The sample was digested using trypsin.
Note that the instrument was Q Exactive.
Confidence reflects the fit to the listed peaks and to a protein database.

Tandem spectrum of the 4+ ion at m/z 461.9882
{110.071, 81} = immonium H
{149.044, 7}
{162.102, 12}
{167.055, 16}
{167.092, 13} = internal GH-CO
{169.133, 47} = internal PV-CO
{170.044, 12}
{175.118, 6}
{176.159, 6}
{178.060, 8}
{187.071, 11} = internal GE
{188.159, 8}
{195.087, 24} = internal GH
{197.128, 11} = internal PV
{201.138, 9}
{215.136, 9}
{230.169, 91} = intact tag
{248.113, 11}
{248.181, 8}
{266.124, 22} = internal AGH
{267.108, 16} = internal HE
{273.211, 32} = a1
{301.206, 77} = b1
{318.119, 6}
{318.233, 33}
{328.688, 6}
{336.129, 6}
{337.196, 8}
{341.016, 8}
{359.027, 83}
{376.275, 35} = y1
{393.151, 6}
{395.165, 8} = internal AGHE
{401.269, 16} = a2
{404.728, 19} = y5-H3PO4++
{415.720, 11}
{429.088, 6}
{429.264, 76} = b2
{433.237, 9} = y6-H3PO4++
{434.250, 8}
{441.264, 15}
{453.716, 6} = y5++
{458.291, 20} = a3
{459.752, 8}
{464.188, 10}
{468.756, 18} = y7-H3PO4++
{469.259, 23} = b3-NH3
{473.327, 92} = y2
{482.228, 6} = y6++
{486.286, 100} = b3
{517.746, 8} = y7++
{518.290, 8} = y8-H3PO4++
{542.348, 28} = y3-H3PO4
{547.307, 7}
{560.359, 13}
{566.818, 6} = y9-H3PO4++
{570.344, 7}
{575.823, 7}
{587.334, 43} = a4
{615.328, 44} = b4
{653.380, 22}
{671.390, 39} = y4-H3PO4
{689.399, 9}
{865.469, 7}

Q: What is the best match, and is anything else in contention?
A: (+229.16)-AQGEPVAGHES(+79.97)PK(+229.16) (confidence 99%)

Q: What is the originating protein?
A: Protein transport protein Sec31A (SEC31A, O94979), residues 789 to 801.

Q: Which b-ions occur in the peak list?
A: b1, b2, b3 and b4.